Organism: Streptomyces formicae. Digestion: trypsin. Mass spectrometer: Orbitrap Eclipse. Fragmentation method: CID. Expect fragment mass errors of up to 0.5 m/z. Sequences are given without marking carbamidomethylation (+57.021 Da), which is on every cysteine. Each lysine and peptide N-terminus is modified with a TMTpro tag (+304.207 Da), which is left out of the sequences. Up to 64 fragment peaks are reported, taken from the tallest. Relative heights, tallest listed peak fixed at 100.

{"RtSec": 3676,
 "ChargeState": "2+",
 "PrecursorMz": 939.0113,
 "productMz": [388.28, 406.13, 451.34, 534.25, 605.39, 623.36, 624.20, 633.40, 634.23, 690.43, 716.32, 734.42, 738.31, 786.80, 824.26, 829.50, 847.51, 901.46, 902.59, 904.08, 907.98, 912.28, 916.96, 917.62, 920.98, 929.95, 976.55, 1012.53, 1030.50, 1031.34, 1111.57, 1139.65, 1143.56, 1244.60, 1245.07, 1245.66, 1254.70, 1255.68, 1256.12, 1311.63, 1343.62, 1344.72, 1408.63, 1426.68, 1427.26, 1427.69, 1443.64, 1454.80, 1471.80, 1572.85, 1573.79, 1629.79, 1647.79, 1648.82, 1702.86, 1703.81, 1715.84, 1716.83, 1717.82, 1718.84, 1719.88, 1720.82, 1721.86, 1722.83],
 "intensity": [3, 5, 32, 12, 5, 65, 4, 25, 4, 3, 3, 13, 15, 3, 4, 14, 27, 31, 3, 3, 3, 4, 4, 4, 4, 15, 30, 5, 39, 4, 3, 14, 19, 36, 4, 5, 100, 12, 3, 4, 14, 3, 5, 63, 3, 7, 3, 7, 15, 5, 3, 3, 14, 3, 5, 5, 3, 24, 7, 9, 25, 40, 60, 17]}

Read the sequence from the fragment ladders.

Precursor neutral mass is 1876.008 Da (m/z 939.0113, charge state 2+).

y ions, from the C-terminus, starting at water plus a proton (19.018):
y1 451.34: +432.32 = K(+304.21)
y3 623.36: +172.02 = tentatively A + T, or D + G, order unknown
y4 738.31: +114.95 = D
y5 901.46: +163.15 = Y
y6 1030.50: +129.04 = E
y7 1143.56: +113.06 = L/I
y8 1244.60: +101.04 = T
y9 1343.62: +99.02 = V
y10 1471.80: +128.18 = Q
The whole peptide (MH+) lies 405.22 above the last y ion, matching T with the terminal +304.21

b-ion series, N-terminus onward, starting at 1.007 (a proton):
b1 406.13: +405.12 = T with the terminal +304.21
b2 534.25: +128.12 = Q
b3 633.40: +99.15 = V
b4 734.42: +101.02 = T
b5 847.51: +113.09 = L/I
b6 976.55: +129.04 = E
b7 1139.65: +163.10 = Y
b8 1254.70: +115.05 = D
b9 1311.63: +56.93 = G
b10 1426.68: +115.05 = D
From the final b ion to the whole peptide (MH+ minus water): 432.32 = K(+304.21)

With a calculated mass of 1876.008 Da, TQVTIEYDGDK is the matched peptide. These steps cannot tell L from I.

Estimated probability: 0.99
Labelled peaks:
406.13,b_1
451.34,y_1
534.25,b_2
623.36,y_3
624.20,y_3 isotope
633.40,b_3
634.23,b_3 isotope
716.32,b_4-H2O
734.42,b_4
738.31,y_4
829.50,b_5-H2O
847.51,b_5
901.46,y_5
902.59,y_5 isotope
929.95,prec-H2O++
976.55,b_6
1012.53,y_6-H2O
1030.50,y_6
1031.34,y_6 isotope
1111.57,a_7
1139.65,b_7
1143.56,y_7
1244.60,y_8
1254.70,b_8
1255.68,b_8 isotope
1311.63,b_9
1343.62,y_9
1344.72,y_9 isotope
1408.63,b_10-H2O
1426.68,b_10
1454.80,y_10-NH3
1471.80,y_10